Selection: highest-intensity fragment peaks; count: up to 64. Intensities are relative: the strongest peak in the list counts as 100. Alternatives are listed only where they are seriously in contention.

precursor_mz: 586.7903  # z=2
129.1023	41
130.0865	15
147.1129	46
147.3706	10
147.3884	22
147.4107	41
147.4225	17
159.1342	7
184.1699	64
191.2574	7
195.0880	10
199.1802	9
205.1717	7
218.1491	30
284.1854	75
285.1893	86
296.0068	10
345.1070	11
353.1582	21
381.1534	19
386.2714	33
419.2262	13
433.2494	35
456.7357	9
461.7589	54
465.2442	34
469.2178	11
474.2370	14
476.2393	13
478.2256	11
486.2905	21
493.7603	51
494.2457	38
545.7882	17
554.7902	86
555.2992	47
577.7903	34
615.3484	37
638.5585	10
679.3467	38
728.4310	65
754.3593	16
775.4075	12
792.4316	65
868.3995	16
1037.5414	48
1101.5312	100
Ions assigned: y1+ +K 147.1129 | y2+ +A 218.1491 | y4+ +NS 419.2262 | y6+ +M(ox)L 679.3467 | y7+ +L 792.4316 | y8++ +H 465.2442 | y9++ +G 493.7603 | y10+ +N(deam) 1101.5312 | b4+ 381.1534 | b7+ +LM(ox)L 754.3593 | b8+ +N 868.3995 | b9++ +S 478.2256 | y1-H2O+ 129.1023 | y1-NH3+ 130.0865 | y6-CH4SO+ 615.3484 | y7-CH4SO+ 728.4310 | y7-NH3+ 775.4075 | y8-CH4SO++ 433.2494 | y8-NH3++ 456.7357 | y9-CH4SO++ 461.7589 | y10-CH4SO+ 1037.5414 | b9-H2O++ 469.2178 | a4+ 353.1582 | parent-CH4SO++ 554.7902 | parent-H2O++ 577.7903
Proposed peptide: AN(deam)GHLM(ox)LNSAK
Reliability: confident
Modifications: deamidation on N2 and oxidation on M6 | Calculated mass: 1171.5656 Da | Precursor mass error: +0.4 ppm | Cleavages seen: 9 of 10 | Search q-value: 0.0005 | Neutral mass: 1171.566 Da

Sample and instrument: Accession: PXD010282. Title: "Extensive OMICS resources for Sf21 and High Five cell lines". The study's record names Spodoptera frugiperda and Trichoplusia ni. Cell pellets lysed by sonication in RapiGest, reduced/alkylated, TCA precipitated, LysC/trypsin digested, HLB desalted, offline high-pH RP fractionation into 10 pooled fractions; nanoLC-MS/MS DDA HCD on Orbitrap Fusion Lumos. The sample: strain: High Five; material: cells; extract: tryptic peptides, high pH reversed-phase prefractionated; method: MaxQuant Andromeda peak list, HCD FTMS. The proteins had been digested by trypsin. Processing: isotope clusters collapsed and converted to charge 1; other peaks left as measured.